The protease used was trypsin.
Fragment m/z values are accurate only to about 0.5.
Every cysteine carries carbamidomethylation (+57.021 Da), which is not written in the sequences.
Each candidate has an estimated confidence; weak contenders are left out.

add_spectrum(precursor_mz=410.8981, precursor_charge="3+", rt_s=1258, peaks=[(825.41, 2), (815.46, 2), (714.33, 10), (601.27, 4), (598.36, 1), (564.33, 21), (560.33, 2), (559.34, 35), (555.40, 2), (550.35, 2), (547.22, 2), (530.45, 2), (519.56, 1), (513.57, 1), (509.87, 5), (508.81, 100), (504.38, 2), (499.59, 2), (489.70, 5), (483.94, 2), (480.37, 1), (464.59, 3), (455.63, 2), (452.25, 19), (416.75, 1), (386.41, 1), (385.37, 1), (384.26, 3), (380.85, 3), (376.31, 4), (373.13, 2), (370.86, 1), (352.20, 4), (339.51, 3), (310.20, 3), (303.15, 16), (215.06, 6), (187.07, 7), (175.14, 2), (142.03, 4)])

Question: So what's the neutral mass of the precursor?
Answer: 1229.672 Da, i.e. (m/z − 1.00728) × 3.

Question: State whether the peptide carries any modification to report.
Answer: The answer is no.

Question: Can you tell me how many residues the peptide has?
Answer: 11 residues long.

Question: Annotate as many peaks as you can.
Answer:
- 175.14: y1
- 215.06: b2
- 303.15: y2
- 508.81: y9++
- 550.35: y10-H2O++
- 555.40: b6-H2O
- 559.34: y10++

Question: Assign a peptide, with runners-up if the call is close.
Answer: ITASISQINQR (confident, 99%)

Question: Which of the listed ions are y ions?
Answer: y1, y2, y9 and y10.

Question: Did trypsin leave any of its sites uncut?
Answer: None were missed.

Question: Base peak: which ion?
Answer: m/z 508.81, ion y9++, the last 9 residues (ASISQINQR), charge 2+.

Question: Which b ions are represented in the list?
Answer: b2.